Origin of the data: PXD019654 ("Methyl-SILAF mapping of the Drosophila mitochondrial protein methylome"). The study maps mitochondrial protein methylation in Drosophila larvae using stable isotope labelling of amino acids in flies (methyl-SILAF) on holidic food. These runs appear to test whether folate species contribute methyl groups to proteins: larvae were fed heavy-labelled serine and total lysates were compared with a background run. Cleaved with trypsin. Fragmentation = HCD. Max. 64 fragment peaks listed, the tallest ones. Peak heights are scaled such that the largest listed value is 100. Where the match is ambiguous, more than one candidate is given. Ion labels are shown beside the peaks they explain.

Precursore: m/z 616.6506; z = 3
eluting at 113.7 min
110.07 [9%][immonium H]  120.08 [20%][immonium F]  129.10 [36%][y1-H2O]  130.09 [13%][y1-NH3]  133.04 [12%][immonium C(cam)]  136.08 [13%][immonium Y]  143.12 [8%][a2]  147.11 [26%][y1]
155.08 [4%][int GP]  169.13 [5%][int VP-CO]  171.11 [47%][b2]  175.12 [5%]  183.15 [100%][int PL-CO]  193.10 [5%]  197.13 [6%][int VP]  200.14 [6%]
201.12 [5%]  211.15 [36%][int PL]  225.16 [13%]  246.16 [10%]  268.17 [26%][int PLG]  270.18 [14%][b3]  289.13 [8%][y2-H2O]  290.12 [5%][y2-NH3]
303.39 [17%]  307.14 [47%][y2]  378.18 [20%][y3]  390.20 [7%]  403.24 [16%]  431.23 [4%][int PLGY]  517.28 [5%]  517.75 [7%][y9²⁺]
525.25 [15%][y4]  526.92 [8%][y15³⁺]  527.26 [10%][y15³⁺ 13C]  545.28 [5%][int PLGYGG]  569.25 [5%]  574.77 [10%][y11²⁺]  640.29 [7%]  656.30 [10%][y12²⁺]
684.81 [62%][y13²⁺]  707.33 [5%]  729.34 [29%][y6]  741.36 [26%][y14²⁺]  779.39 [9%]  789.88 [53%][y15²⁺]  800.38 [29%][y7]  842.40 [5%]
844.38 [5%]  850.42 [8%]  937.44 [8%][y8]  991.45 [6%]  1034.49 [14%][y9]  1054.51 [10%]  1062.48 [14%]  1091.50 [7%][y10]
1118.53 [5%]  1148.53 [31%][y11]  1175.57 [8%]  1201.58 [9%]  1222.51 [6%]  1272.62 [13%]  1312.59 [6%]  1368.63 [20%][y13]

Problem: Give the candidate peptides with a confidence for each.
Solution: LGVPLGYGGPHAGFFAC[Carbamidomethyl]K - confident, 99%